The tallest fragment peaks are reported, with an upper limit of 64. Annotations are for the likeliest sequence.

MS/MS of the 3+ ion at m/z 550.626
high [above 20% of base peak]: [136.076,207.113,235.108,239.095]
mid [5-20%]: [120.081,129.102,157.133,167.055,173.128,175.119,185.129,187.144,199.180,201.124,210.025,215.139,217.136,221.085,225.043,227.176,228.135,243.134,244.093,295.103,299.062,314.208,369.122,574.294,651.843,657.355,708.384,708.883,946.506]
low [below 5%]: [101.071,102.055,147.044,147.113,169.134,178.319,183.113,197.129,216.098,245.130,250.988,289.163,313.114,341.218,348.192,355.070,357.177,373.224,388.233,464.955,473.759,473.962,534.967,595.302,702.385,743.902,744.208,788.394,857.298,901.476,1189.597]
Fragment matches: 136.076 -> imm(Y); 207.113 -> a2; 235.108 -> b2; 946.506 -> y8; 199.180 -> internal-IL-CO; 175.119 -> y1; 708.883 -> y12++ iso1; 708.384 -> y12++; 574.294 -> y5; 157.133 -> internal-AI-CO; 227.176 -> internal-IL; 185.129 -> internal-AI; 228.135 -> internal-LN; 244.093 -> internal-NE; 651.843 -> y11++; 120.081 -> imm(F); 357.177 -> internal-LNE; 348.192 -> b3; 341.218 -> internal-ILN; 473.759 -> y8++; 595.302 -> y10++; 245.130 -> internal-PF; 216.098 -> internal-NE-CO; 743.902 -> y13++; 388.233 -> y3; 373.224 -> internal-PFK; 1189.597 -> y10; 702.385 -> y6; 289.163 -> y2; 102.055 -> imm(E)
First choice: YAILNEPFKGEVNR
Probability correct: 75%
Lower-ranked matches: YALLNEPFKGEVNR (20%)
Leucine and isoleucine cannot be told apart here.
Precursor neutral mass: 1648.856 Da

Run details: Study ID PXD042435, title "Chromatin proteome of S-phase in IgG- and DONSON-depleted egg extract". The sample is from Xenopus laevis. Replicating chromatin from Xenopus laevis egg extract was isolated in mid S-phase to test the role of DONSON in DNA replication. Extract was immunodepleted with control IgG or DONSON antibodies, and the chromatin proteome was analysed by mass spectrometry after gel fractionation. The sample: material: egg extract replicating chromatin; fraction: band 03. Peptides were generated by digestion with trypsin. These spectra were measured on Orbitrap Fusion Lumos.